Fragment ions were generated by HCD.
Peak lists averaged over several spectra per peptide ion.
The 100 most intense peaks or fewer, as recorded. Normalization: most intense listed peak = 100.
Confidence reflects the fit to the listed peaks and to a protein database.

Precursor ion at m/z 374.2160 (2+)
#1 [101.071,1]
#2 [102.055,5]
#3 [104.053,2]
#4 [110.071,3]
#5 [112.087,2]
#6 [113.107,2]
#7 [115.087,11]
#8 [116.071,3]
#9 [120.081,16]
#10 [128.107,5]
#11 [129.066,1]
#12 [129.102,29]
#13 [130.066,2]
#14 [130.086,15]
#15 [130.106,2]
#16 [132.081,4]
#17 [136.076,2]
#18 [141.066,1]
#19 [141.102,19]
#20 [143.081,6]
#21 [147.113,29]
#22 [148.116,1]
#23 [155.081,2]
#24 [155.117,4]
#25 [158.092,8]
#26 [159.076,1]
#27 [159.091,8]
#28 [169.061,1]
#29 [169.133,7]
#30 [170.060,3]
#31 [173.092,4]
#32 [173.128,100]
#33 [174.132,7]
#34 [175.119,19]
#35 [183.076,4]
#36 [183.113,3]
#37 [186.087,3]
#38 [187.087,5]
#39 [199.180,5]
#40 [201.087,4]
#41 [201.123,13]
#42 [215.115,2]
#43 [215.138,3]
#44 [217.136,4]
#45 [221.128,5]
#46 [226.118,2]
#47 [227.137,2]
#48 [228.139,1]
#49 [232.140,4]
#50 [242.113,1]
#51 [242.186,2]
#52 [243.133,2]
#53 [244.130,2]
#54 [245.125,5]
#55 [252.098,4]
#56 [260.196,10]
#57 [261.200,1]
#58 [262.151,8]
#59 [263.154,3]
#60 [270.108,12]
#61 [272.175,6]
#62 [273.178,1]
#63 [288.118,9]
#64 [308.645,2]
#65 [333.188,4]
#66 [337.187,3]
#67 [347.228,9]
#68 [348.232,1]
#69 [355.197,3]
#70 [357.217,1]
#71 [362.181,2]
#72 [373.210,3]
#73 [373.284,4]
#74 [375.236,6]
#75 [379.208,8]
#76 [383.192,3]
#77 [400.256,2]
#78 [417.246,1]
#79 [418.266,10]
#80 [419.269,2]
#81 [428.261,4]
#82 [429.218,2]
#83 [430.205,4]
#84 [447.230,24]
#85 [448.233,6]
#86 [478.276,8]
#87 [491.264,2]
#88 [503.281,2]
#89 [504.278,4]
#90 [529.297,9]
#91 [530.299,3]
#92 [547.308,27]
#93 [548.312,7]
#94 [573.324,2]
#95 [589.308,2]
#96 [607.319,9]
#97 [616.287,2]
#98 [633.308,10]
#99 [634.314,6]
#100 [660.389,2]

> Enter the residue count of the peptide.
The peptide has 7 residues.

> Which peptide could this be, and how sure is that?
* SLEASIK: secure

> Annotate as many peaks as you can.
173.128 a2, 129.102 y1-H2O, 147.113 y1, 547.308 y5, 130.086 y1-NH3, 201.123 b2, 270.108 internal EAS-H2O, 260.196 y2, 418.266 y4, 529.297 y5-H2O, 347.228 y3, 288.118 internal EAS, 174.132 a2 13C, 548.312 y5 13C, 102.055 imm(E), 383.192 b4-H2O, 183.113 b2-H2O, 530.299 y5-H2O 13C, 660.389 y6, 242.186 y2-H2O, 419.269 y4 13C, 400.256 y4-H2O, 130.106 y1-H2O 13C, 148.116 y1 13C, 348.232 y3 13C, 261.200 y2 13C

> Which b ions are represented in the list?
b2.

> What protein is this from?
NADH-quinone oxidoreductase subunit N (nuoN, P0AFF0), residues 152 to 158.

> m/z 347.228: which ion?
m/z 347.228 is due to y3, that is, the last 3 residues (SIK), charge 1+.